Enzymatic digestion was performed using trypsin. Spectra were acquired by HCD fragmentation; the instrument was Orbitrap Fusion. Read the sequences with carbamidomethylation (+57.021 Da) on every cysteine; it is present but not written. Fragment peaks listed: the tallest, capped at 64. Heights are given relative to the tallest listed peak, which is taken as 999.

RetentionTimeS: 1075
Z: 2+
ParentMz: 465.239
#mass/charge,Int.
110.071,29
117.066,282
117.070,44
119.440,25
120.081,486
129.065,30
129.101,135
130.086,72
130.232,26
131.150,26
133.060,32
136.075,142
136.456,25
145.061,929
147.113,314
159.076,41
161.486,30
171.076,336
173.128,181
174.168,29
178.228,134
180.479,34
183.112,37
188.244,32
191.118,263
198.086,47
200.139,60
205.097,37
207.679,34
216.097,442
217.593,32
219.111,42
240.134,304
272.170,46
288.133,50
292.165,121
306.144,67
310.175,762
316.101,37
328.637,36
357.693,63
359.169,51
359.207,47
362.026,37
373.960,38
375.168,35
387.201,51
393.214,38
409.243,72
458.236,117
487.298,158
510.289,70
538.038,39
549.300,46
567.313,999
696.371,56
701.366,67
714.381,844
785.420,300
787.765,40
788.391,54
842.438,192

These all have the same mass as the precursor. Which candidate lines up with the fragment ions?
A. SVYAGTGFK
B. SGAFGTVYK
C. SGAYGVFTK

B, that is, SGAFGTVYK. The number of matched b and y ions is 2 for A, 12 for B and 8 for C.

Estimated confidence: firm, 99%
Fragment annotation: 567.313 [y5], 145.061 [b2], 714.381 [y6], 310.175 [y2], 120.081 [imm(F)], 216.097 [b3], 147.113 [y1], 785.420 [y7], 117.066 [a2], 191.118 [internal AF-28], 842.438 [y8], 136.075 [imm(Y)], 129.101 [y1-18], 292.165 [y2-18], 409.243 [y3], 130.086 [y1-17], 510.289 [y4], 306.144 [internal FGT], 357.693 [y6(2+)], 696.371 [y6-18], 288.133 [internal FGT-18], 198.086 [b3-18], 549.300 [y5-18], 219.111 [internal AF], 159.076 [internal GT], 393.214 [y7(2+)], 205.097 [internal FG], 129.065 [internal GA]